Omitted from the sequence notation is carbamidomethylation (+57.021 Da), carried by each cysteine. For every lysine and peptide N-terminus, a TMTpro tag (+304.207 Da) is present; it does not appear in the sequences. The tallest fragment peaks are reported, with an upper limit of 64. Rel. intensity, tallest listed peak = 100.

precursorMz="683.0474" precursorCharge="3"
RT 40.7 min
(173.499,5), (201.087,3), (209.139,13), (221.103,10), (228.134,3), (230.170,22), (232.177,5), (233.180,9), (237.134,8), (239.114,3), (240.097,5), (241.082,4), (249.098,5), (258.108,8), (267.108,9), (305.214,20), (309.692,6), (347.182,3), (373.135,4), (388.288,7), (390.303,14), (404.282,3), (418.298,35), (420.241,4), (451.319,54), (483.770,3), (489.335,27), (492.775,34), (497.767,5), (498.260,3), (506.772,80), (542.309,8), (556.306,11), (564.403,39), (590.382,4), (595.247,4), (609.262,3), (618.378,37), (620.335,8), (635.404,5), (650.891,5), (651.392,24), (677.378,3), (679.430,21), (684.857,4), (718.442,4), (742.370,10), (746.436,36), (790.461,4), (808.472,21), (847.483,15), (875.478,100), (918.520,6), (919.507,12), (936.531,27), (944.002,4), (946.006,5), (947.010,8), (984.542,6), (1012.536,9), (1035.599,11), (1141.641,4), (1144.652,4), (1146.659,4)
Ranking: {"IAEQEHVQEDLK": "99%"}
Chemical formula: C77[13C]14H149N19[15N]4O29
Precursor mass error: -1.9 ppm
Intensity explained: 78%
Bonds covered: 11 of 11
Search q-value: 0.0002
Measured neutral mass: 2046.120 Da
Stretches of unproven order: none
Interpreted peaks:
m/z 875.478: b5
m/z 506.772: b6^2
m/z 451.319: y1
m/z 564.403: y2
m/z 618.378: b3
m/z 746.436: b4
m/z 418.298: b1
m/z 936.531: y5
m/z 489.335: b2
m/z 679.430: y3
m/z 808.472: y4
m/z 305.214: tag ion
m/z 847.483: a5
m/z 390.303: a1
m/z 209.139: int(HV-CO)
m/z 919.507: y5-NH3
m/z 556.306: b7^2
m/z 1035.599: y6
m/z 742.370: b10^2
m/z 1012.536: b6
m/z 267.108: int(EH)
m/z 237.134: int(HV)
m/z 620.335: b8^2
m/z 258.108: int(EQ)
m/z 918.520: y5-H2O
m/z 984.542: a6
m/z 497.767: b6-H2O^2
m/z 240.097: int(EQ-H2O)
m/z 249.098: int(EH-H2O)
m/z 590.382: a3
m/z 718.442: a4
m/z 790.461: y4-H2O
m/z 684.857: b9^2
m/z 373.135: int(QED)
m/z 239.114: int(EH-CO)
m/z 677.378: precursor-NH3^3
m/z 201.087: int(AE)
m/z 498.260: b6-NH3^2
m/z 228.134: int(VQ)

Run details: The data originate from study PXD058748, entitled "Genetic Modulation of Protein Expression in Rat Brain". organism=Rattus norvegicus. Enzyme: trypsin. Measured on Orbitrap Fusion (HCD).